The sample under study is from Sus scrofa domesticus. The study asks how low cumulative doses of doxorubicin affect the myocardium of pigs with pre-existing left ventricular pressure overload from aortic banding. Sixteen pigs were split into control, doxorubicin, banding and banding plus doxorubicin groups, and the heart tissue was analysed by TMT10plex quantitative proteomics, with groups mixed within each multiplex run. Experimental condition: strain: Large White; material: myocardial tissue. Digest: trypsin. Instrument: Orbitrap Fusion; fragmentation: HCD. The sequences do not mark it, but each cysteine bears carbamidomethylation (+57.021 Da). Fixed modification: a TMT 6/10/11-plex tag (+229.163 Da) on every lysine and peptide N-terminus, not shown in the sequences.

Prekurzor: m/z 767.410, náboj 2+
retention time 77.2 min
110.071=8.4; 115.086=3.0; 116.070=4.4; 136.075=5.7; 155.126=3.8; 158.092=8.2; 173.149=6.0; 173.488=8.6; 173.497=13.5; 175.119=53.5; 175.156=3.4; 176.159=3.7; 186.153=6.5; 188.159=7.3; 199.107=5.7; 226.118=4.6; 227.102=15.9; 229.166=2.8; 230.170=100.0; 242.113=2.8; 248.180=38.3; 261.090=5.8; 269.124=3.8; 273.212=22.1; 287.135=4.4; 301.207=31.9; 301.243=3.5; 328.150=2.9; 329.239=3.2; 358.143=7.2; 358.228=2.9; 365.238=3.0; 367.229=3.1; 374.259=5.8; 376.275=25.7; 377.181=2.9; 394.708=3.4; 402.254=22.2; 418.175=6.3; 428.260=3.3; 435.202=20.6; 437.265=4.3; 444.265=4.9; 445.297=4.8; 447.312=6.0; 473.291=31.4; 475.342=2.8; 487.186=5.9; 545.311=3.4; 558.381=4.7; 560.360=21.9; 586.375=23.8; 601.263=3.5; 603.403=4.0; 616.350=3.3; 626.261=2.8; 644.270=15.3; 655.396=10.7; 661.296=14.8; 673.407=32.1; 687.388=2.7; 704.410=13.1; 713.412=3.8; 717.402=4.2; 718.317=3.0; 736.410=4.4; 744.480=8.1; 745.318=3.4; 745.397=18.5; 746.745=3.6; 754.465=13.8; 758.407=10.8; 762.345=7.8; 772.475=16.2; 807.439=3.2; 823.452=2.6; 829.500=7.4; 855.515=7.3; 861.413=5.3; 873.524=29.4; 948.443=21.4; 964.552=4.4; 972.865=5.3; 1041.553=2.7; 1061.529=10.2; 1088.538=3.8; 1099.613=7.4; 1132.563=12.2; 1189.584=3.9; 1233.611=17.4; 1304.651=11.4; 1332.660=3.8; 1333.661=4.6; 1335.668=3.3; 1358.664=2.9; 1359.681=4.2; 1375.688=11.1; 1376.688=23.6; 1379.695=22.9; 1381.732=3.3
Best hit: ATALSVTPEMER (very high)
Chemical formula: C62[13C]4H113N16[15N]O22S
Monoisotopic mass: 1532.8071 Da
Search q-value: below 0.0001
Observed mass: 1532.805 Da
Order taken from the database: P8-E9, M10-E11
Interpreted peaks: 230.170 (intact tag), 175.119 (y1), 673.407 (b5), 301.207 (b1), 473.291 (b3), 873.524 (b7), 586.375 (b4), 402.254 (b2), 273.212 (a1), 948.443 (y8), 435.202 (y3), 1233.611 (y11), 772.475 (b6), 227.102 (int. PE), 644.270 (y5-NH3), 661.296 (y5), 754.465 (b6-H2O), 1132.563 (y10), 758.407 (precursor-H2O²⁺), 655.396 (b5-H2O), 1061.529 (y9), 158.092 (y1-NH3), 744.480 (a6), 762.345 (y6), 1099.613 (b9), 855.515 (b7-H2O), 358.143 (int. PEM), 418.175 (y3-NH3), 487.186 (int. PEME), 374.259 (a2), 261.090 (int. EM), 199.107 (int. TP), 861.413 (y7), 445.297 (a3), 558.381 (a4), 287.135 (y2-NH3), 745.318 (y6-NH3), 328.150 (int. TPE)